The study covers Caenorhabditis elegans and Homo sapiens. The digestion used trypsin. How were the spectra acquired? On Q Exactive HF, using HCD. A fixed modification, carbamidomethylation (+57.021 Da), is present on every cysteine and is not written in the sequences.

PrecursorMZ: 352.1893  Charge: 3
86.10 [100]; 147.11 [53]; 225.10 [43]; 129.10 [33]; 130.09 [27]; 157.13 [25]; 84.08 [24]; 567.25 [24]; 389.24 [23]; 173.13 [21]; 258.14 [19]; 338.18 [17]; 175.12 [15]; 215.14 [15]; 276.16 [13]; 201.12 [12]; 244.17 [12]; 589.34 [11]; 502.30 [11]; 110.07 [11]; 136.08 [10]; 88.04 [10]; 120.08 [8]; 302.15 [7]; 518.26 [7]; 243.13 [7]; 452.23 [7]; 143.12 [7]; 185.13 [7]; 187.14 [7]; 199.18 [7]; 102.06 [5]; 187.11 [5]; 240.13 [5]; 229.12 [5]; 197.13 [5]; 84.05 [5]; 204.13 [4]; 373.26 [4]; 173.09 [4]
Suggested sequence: SHINDVLEK
P(correct): 99%
Mods: none | Theoretical neutral mass: 1053.5455 Da | Error: +0.6 ppm | Backbone bonds with an ion: 7 of 8
Fragment ions: [(86.10, "imm. L/I"), (147.11, "y1"), (225.10, "b2"), (129.10, "y1-H2O"), (130.09, "y1-NH3"), (84.08, "imm. K-NH3"), (567.25, "b5"), (389.24, "y3"), (258.14, "y2-H2O"), (338.18, "b3"), (215.14, "LE-CO internal"), (276.16, "y2"), (110.07, "imm. H"), (88.04, "imm. D"), (243.13, "LE internal"), (452.23, "b4"), (102.06, "imm. E"), (84.05, "imm. E-H2O")]